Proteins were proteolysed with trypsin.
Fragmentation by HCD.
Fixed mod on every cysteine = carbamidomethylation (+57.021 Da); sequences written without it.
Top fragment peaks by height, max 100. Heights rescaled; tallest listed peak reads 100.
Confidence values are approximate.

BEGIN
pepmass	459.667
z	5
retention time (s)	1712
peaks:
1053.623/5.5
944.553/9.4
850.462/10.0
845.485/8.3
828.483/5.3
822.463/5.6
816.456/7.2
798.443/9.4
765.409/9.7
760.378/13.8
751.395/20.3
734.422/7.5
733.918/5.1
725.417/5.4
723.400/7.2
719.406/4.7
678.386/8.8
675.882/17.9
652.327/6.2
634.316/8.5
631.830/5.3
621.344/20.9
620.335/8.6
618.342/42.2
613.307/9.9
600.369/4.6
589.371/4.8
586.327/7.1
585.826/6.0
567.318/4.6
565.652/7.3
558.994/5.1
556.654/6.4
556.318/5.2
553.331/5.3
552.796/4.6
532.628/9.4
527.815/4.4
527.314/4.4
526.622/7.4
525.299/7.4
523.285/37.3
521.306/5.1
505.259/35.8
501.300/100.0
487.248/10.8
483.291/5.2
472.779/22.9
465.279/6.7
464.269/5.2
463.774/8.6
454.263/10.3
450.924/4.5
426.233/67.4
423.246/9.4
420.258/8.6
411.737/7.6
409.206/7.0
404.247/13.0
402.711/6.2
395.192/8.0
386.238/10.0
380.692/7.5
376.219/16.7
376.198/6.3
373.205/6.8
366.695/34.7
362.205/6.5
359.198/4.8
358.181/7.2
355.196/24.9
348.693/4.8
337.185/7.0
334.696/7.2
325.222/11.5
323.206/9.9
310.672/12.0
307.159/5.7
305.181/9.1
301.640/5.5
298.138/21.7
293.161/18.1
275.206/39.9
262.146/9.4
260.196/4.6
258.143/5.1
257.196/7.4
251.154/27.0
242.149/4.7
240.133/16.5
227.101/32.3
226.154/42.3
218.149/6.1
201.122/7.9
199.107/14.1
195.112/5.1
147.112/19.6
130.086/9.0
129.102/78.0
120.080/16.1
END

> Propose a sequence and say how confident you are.
#1 KPEAPPPKVPEAPKEVVPEKK (near certain, 99%)

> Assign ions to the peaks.
129.102 is y1-H2O, 130.086 is y1-NH3, 147.112 is y1, 195.112 is internal-PP, 199.107 is internal-PE-CO, 226.154 is b2, 227.101 is internal-PE, 240.133 is internal-KE-H2O, 242.149 is y4-H2O 2+, 251.154 is y4 2+, 257.196 is y2-H2O, 258.143 is internal-KE, 262.146 is b5 2+, 275.206 is y2, 298.138 is internal-PEA, 310.672 is b6 2+, 323.206 is internal-PPK, 325.222 is internal-PKV, 337.185 is b3-H2O, 355.196 is b3, 359.198 is b7 2+, 386.238 is y3-H2O, 395.192 is internal-PEAP, 404.247 is y3, 409.206 is b4-NH3, 420.258 is internal-PPPK, 423.246 is b8 2+, 426.233 is b4, 450.924 is y12 3+, 454.263 is internal-KVPE, 463.774 is b9-H2O 2+, 464.269 is b9-NH3 2+, 472.779 is b9 2+, 483.291 is y4-H2O, 501.300 is y4, 521.306 is b10 2+, 523.285 is b5, 527.314 is y9 2+, 527.815 is y9 2+ isotope, 532.628 is b15 3+, 553.331 is internal-PKEVV, 558.994 is y15 3+, 565.652 is b16 3+, 585.826 is b11 2+, 586.327 is b11 2+ isotope, 600.369 is y5, 620.335 is b6, 621.344 is b12 2+, 652.327 is internal-PEAPKE, 675.882 is y12 2+, 725.417 is y13 2+, 733.918 is b14 2+, 734.422 is b14 2+ isotope, 798.443 is b15 2+, 828.483 is y7, 845.485 is b8, 944.553 is b9, 1053.623 is y9